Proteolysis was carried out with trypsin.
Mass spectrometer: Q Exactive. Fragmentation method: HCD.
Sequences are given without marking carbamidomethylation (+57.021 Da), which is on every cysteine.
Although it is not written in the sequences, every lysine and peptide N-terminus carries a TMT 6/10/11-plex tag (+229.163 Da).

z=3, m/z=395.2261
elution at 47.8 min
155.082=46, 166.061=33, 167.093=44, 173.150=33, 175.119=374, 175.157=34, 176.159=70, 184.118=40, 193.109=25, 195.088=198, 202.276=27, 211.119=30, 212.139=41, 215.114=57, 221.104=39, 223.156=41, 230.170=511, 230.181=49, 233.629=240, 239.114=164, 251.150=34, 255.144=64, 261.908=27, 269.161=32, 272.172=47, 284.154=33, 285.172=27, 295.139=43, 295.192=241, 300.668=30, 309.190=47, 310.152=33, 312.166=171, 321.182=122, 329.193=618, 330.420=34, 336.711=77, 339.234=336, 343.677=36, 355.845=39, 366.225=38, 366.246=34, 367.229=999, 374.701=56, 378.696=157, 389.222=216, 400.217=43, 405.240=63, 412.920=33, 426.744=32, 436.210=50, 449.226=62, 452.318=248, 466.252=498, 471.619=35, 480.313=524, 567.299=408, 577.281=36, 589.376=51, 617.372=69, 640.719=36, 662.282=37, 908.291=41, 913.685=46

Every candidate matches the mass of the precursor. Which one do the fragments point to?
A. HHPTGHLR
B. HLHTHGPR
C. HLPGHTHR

B fits best.

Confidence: confident, 99%
Interpreted peaks:
- internal GP, 155.082
- internal HG-CO, 167.093
- y1, 175.119
- b1^2, 184.118
- internal HG, 195.088
- internal HT-CO, 211.119
- internal HT-H2O, 221.104
- internal LH-CO, 223.156
- whole tag, 230.170
- y4^2, 233.629
- internal HT, 239.114
- internal LH, 251.150
- y2-NH3, 255.144
- y2, 272.172
- y5^2, 284.154
- b3^2, 309.190
- y3-NH3, 312.166
- y3, 329.193
- a1, 339.234
- y6-H2O^2, 343.677
- b1, 367.229
- parent-H2O^3, 389.222
- y7-H2O^2, 400.217
- y4-NH3, 449.226
- a2, 452.318
- y4, 466.252
- b2, 480.313
- y5, 567.299
- a3, 589.376
- b3, 617.372